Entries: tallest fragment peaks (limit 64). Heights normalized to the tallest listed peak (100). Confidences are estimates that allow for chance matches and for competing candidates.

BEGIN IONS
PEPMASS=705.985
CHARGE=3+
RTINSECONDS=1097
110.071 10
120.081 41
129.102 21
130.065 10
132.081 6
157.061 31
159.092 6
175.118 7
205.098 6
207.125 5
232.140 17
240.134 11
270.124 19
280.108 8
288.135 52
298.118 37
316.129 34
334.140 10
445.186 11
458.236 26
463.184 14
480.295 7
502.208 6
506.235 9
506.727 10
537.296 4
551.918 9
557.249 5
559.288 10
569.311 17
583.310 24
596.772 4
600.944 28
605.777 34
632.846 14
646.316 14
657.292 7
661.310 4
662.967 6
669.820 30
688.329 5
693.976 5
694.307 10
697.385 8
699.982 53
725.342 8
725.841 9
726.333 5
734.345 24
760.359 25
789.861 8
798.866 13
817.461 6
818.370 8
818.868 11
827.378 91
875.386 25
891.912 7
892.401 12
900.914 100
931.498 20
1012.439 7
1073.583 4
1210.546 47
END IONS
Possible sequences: {"EWFGEEKPTHDNSTPEGR": 0.99}
Bond coverage: 16 of 17; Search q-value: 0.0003; Protein's organism: Cellulophaga lytica; Measured neutral mass: 2114.933 Da; Cleavage: one end was not made by the enzyme; Stretches of unproven order: P15-E16
Peak assignments: 175.118 -> y1, 232.140 -> y2, 458.236 -> y4, 559.288 -> y5, 646.316 -> y6, 760.359 -> y7, 875.386 -> y8, 1012.439 -> y9, 506.727 -> y9^2, 557.249 -> y10^2, 1210.546 -> y11, 605.777 -> y11^2, 669.820 -> y12^2, 734.345 -> y13^2, 798.866 -> y14^2, 827.378 -> y15^2, 551.918 -> y15^3, 900.914 -> y16^2, 600.944 -> y16^3, 662.967 -> y17^3, 316.129 -> b2, 596.772 -> y11-18^2, 661.310 -> y12-17^2, 725.342 -> y13-18^2, 789.861 -> y14-18^2, 818.370 -> y15-18^2, 818.868 -> y15-17^2, 891.912 -> y16-18^2, 892.401 -> y16-17^2, 298.118 -> b2-18, 445.186 -> b3-18, 502.208 -> b4-18, 288.135 -> a2, 699.982 -> prec-18^3, 205.098 -> internal FG, 334.140 -> internal FGE, 463.184 -> internal FGEE, 110.071 -> immonium H, 120.081 -> immonium F, 159.092 -> immonium W, 725.841 -> y13-18^2 iso1

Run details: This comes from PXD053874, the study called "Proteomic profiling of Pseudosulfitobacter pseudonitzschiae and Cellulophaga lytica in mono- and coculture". Organisms in this study: Cellulophaga lytica and Pseudosulfitobacter pseudonitzschiae. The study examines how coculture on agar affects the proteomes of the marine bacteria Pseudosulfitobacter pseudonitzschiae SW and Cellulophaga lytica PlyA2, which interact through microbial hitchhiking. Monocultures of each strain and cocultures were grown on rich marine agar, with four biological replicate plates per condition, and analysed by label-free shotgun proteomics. Sample details: material: cells from agar colonies; medium: RMAR agar (1.2% agar). Proteins were proteolysed with trypsin. For these measurements the instrument was Orbitrap Exploris 480 and fragmentation was done by HCD.